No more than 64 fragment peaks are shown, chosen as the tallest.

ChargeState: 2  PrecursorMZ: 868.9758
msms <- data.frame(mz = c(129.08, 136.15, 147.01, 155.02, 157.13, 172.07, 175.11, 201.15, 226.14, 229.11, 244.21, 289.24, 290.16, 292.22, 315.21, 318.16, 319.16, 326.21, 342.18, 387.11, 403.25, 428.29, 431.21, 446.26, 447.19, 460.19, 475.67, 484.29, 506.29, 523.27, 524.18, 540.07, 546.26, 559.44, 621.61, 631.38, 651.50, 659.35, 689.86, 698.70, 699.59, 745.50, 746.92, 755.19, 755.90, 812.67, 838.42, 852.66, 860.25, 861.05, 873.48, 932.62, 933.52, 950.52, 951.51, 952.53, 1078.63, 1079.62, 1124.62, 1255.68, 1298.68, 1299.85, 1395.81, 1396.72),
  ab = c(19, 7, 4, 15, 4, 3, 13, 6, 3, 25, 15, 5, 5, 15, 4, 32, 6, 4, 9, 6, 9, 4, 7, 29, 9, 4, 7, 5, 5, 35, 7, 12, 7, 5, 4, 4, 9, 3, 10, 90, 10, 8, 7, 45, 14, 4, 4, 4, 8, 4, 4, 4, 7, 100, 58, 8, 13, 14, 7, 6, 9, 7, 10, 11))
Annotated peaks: {"950.52": "y8", "698.70": "y12++", "951.51": "y8 iso1", "755.19": "y13++", "523.27": "y4", "229.11": "b2", "1078.63": "y9", "175.11": "y1", "540.07": "y9++", "1395.81": "y12", "342.18": "b3", "1298.68": "y11", "651.50": "y5", "524.18": "y4 iso1", "136.15": "Y immonium", "475.67": "y8++", "933.52": "y8-NH3", "1299.85": "y11 iso1", "201.15": "a2", "289.24": "y2", "506.29": "y4-NH3", "157.13": "y1-H2O", "932.62": "y8-H2O", "631.38": "a6", "812.67": "y14++", "659.35": "b6"}
Peptide candidates:
  IDLPGYKPTTKPHNR, confident
Mods: none; Error: +0.1 ppm; Backbone bonds with an ion: 10 of 14; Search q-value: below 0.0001; Protein match: Acetolactate synthase (ilvB, I7FZV4); Residues: 211-225; Neutral mass: 1735.937 Da

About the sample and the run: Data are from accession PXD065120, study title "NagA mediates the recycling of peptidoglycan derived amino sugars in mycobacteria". The sample is from Mycolicibacterium smegmatis. Recorded for this sample: material: whole cells; medium: Middlebrook 7H9; time: mid-exponential phase (OD600 0.8); genotype: wild type. Proteins were proteolysed with trypsin. Data acquired on Orbitrap Fusion. Low-resolution MS/MS; allow 0.5 m/z on fragment masses.